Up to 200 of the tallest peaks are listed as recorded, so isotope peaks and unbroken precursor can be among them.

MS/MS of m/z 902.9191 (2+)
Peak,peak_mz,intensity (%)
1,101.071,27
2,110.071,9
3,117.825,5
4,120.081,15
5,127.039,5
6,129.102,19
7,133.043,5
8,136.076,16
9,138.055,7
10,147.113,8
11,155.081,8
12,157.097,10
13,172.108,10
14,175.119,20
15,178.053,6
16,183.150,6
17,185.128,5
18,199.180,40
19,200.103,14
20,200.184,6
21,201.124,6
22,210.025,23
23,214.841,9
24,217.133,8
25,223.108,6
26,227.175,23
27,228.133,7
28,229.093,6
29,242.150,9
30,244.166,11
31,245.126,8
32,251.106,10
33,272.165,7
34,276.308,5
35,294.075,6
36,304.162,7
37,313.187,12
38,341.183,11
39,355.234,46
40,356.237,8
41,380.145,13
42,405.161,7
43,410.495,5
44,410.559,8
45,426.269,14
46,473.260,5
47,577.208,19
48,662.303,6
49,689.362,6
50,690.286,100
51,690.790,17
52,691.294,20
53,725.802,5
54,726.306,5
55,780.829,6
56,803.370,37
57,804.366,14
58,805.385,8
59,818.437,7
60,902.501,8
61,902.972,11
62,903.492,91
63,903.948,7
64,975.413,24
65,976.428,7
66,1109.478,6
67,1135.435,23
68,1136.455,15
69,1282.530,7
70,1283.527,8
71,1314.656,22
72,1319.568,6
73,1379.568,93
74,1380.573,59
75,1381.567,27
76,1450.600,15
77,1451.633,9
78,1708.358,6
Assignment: LIQAPFC[Carbamidomethyl]GDIPC[Carbamidomethyl]EER
Confidence in the match: almost certain
Mods: carbamidomethylation on C7 and carbamidomethylation on C12
Molecular formula: C77H121N21O25S2
Matched intensity: 60%
Bonds covered: 10 of 14
Neutral mass: 1803.824 Da
Order not fixed by the main ion series: G8-D9, P11-E13
Ion assignments: [(175.12, "y(1)"), (304.16, "y(2)"), (690.29, "y(5)"), (803.37, "y(6)"), (975.41, "y(8)"), (1135.44, "y(9)"), (1282.53, "y(10)"), (1379.57, "y(11)"), (1450.60, "y(12)"), (725.80, "y(12)(2+)"), (227.18, "b(2)"), (355.23, "b(3)"), (426.27, "b(4)"), (780.83, "y(13)-H2O(2+)"), (199.18, "a(2)"), (172.11, "int(QA-CO)"), (200.10, "int(QA)"), (217.13, "int(PF-CO)"), (242.15, "int(IQ)"), (245.13, "int(PF)"), (313.19, "int(IQA)"), (405.16, "int(PFC[Carbamidomethyl])"), (577.21, "int(PFC[Carbamidomethyl]GD)"), (101.07, "imm. Q"), (120.08, "imm. F"), (133.04, "imm. C(cam)"), (200.18, "a(2) M+1"), (356.24, "b(3) M+1"), (691.29, "y(5) M+1"), (726.31, "y(12)(2+) M+1"), (1283.53, "y(10) M+1"), (1380.57, "y(11) M+1"), (1381.57, "y(11) M+2")]

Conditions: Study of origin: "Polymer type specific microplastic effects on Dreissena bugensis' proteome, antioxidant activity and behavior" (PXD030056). In terms of species, the sample is from Dreissena rostriformis bugensis. Experimental condition: material: digestive gland. enzyme=trypsin. The measurements were made on Q Exactive HF-X.